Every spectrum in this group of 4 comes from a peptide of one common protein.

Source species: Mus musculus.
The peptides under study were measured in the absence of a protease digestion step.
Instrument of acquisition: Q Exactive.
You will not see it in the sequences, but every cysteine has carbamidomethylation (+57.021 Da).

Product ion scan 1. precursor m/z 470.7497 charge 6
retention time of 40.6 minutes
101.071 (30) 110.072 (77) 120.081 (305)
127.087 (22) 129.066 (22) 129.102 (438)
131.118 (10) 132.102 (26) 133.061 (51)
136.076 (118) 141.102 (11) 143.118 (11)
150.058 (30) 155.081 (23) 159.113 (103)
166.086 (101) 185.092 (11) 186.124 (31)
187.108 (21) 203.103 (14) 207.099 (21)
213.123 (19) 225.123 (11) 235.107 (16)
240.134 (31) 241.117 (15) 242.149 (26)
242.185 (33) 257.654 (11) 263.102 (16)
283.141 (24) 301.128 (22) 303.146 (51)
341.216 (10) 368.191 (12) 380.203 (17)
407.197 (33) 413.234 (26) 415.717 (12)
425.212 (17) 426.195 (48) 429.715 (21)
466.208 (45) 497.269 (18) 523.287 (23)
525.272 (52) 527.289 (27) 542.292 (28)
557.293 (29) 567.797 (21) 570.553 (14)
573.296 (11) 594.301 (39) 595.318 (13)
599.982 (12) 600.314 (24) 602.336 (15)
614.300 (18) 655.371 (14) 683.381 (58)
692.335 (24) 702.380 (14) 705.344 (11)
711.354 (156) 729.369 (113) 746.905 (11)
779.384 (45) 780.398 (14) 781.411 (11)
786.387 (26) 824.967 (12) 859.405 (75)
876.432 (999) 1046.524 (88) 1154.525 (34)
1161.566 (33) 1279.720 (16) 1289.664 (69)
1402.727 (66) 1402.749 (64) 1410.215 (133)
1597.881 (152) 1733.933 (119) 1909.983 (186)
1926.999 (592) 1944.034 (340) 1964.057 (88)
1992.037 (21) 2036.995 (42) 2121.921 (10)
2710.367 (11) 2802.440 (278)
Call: KEQGVLKDFLKNHKYDPGQKYHF
P(correct): 99%
Fragment matches: immonium Q (101.07); immonium H (110.07); immonium F (120.08); internal PG-CO (127.09); immonium Y (136.08); internal PG (155.08); y1 (166.09); b3-NH3²⁺ (185.09); internal DF-CO (235.11); b2-H2O (240.13); b2-NH3 (241.12); internal LK (242.19); internal DF (263.10); internal PGQ (283.14); internal YH (301.13); y2 (303.15); b3-H2O (368.19); internal KNH (380.20); b4-H2O (425.21); b4-NH3 (426.20); y3 (466.21); b9²⁺ (523.29); b5-NH3 (525.27); b5 (542.29); y4 (594.30); b6 (655.37); internal PGQKYH (711.35); y6 (779.38); b14-NH3²⁺ (824.97); y7-NH3 (859.41); y7 (876.43); y9 (1154.53); b16-NH3 (1927.00); b16 (1944.03); y16 (2037.00)

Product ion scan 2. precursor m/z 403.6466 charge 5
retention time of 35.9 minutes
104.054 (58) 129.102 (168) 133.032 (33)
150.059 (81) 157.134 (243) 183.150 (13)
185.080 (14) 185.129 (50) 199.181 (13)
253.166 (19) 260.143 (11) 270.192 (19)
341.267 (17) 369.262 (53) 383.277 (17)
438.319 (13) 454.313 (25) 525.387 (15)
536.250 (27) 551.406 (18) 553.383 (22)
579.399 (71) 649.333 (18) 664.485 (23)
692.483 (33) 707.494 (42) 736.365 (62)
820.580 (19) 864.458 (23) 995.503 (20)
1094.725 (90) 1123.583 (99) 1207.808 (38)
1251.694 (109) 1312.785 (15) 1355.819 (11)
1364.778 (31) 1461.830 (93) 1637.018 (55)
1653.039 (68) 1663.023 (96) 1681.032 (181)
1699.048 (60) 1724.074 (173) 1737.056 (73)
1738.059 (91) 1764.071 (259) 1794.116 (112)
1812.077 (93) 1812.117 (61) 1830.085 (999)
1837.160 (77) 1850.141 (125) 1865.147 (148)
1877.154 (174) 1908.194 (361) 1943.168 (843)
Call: ALIRVPLKKMKSIRETM
P(correct): 99%
Fragment matches: immonium M (104.05); y1 (150.06); a2 (157.13); b2 (185.13); internal KM (260.14); internal IR (270.19); internal IRV (369.26); internal LIR (383.28); b4 (454.31); a5 (525.39); y4 (536.25); b5 (553.38); y5 (649.33); y6 (736.37); y7 (864.46); y8 (995.50); y10 (1251.69); y11 (1364.78); y12 (1461.83); y15-H2O (1812.08); y15 (1830.09); a16 (1837.16); b16 (1865.15); y16 (1943.17)

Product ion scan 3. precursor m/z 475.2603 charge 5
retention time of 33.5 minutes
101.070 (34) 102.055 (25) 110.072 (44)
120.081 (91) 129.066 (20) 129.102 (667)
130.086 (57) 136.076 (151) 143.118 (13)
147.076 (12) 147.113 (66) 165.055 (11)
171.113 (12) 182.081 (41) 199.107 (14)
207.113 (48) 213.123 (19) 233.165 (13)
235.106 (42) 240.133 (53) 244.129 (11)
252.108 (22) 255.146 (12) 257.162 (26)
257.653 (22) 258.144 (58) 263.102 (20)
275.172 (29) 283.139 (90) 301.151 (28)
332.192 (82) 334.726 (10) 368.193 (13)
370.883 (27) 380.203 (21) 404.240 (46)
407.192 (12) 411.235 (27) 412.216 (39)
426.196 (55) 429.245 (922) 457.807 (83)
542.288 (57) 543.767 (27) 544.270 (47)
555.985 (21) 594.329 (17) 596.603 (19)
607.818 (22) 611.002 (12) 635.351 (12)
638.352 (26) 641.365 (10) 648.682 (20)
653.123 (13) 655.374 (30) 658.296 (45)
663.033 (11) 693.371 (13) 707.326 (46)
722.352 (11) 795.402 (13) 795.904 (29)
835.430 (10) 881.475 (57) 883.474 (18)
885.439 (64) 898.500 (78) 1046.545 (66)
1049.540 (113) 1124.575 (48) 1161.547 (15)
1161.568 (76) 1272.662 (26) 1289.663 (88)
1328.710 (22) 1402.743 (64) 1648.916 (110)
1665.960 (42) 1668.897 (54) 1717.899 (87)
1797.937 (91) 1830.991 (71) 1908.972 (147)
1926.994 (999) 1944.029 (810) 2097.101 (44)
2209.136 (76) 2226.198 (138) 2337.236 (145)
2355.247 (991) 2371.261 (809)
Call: KEQGVLKDFLKNHKYDPGQK
P(correct): 99%
Fragment matches: immonium Q (101.07); immonium E (102.06); immonium H (110.07); immonium F (120.08); y1-H2O (129.10); y1-NH3 (130.09); immonium Y (136.08); y1 (147.11); internal DF-CO (235.11); b2-H2O (240.13); internal KD (244.13); internal NH (252.11); y2-H2O (257.16); b2 (258.14); internal DF (263.10); y2 (275.17); internal PGQ (283.14); y3 (332.19); b3-H2O (368.19); internal KNH (380.20); internal KYD (407.19); y4-H2O (411.24); y4-NH3 (412.22); b4-NH3 (426.20); y4 (429.25); b5 (542.29); y9²⁺ (543.77); y5 (544.27); b14³⁺ (555.99); y10²⁺ (607.82); y15³⁺ (611.00); b6-NH3 (638.35); b16³⁺ (648.68); b6 (655.37); y17³⁺ (663.03); y6 (707.33); y13²⁺ (795.40); y7 (835.43); b8-NH3 (881.48); b8 (898.50); b18²⁺ (1049.54); b14-NH3 (1648.92); b14 (1665.96); y14 (1717.90); y15 (1830.99); b16-NH3 (1926.99); b16 (1944.03); y18-H2O (2097.10); b19-NH3 (2209.14); b19 (2226.20)

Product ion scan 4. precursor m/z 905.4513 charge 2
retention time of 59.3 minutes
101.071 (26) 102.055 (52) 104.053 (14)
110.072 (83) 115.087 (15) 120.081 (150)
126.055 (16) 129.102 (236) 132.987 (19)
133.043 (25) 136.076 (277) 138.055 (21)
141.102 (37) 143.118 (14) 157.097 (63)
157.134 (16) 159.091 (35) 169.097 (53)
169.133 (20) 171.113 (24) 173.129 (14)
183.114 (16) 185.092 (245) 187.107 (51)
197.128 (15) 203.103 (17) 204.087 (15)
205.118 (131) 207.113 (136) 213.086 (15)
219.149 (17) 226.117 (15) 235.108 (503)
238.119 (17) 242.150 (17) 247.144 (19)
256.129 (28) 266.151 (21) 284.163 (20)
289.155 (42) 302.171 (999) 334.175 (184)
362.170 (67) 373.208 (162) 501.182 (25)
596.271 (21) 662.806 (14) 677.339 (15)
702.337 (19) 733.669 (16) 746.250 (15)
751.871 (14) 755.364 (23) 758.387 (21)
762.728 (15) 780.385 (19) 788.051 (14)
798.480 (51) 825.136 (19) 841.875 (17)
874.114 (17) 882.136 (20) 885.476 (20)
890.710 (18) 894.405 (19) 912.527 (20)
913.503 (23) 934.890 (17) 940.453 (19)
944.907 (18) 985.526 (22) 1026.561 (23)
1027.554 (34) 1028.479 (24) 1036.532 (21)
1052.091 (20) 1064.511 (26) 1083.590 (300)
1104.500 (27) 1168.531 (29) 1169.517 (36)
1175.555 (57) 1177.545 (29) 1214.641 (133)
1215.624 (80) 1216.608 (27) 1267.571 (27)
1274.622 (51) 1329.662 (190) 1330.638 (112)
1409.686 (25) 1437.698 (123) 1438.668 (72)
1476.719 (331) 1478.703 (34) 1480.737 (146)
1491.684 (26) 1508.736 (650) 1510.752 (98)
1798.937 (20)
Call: YAVFDMGNNRVGLAPSV
P(correct): 99%
Fragment matches: immonium M (104.05); immonium F (120.08); internal VG-CO (129.10); immonium Y (136.08); internal AP-CO (141.10); internal AV-CO (143.12); internal VG (157.10); internal AP (169.10); internal AV (171.11); internal PS (185.09); y2-H2O (187.11); y2 (205.12); a2 (207.11); internal VF-CO (219.15); b2 (235.11); internal APS-H2O (238.12); internal GLA (242.15); internal VF (247.14); internal APS (256.13); y3-H2O (284.16); y3 (302.17); b3 (334.18); internal VFD (362.17); y4 (373.21); b5 (596.27); b12²⁺ (662.81); y8 (798.48); y9 (912.53); y10 (1026.56); y11 (1083.59); b10 (1168.53); y12 (1214.64); b11 (1267.57); y13 (1329.66); b13 (1437.70); y14 (1476.72); a14 (1480.74); b14-NH3 (1491.68); b14 (1508.74)

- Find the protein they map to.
  Gastricsin (Pgc, Q9D7R7).

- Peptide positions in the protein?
  ALIRVPLKKMKSIRETM (17-33), KEQGVLKDFLKNHKYDPGQK (34-53), KEQGVLKDFLKNHKYDPGQKYHF (34-56), YAVFDMGNNRVGLAPSV (376-392).

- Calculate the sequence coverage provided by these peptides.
  They cover 57 of 392 residues (15%).